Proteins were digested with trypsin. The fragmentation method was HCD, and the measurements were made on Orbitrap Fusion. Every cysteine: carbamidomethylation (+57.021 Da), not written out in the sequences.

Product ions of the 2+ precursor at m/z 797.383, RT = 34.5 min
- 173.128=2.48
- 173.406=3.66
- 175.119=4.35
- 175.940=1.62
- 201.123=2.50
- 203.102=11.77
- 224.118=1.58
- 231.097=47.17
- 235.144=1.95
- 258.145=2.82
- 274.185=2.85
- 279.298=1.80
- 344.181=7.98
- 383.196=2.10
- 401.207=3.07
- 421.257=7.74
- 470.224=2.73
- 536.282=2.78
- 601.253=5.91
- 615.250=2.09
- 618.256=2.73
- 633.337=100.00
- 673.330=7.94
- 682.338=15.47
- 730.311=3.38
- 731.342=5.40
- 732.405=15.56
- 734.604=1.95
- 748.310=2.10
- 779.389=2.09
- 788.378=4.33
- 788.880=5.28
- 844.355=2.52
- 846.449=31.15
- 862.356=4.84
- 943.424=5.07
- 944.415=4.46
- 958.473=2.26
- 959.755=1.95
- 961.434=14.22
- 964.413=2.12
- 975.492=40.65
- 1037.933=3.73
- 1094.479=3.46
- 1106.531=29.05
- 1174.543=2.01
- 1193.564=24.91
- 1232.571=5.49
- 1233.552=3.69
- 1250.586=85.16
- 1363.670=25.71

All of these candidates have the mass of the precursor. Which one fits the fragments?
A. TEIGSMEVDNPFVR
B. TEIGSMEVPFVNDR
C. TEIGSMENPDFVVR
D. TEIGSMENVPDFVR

(D)
Count the b and y ions that match: 14 for A, 12 for B, 15 for C and 18 for D.

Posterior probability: 99%
Fragment assignments:
175.119 → y1
203.102 → a2
231.097 → b2
258.145 → int. IGS
274.185 → y2
344.181 → b3
383.196 → b4-H2O
401.207 → b4
421.257 → y3
470.224 → b5-H2O
536.282 → y4
633.337 → y5
673.330 → y12-H2O^2
682.338 → y12^2
730.311 → b7-H2O
732.405 → y6
788.378 → precursor-H2O^2
788.880 → precursor-H2O^2+i
844.355 → b8-H2O
846.449 → y7
862.356 → b8
943.424 → b9-H2O
958.473 → y8-NH3
961.434 → b9
975.492 → y8
1106.531 → y9
1193.564 → y10
1232.571 → y11-H2O
1233.552 → y11-NH3
1250.586 → y11
1363.670 → y12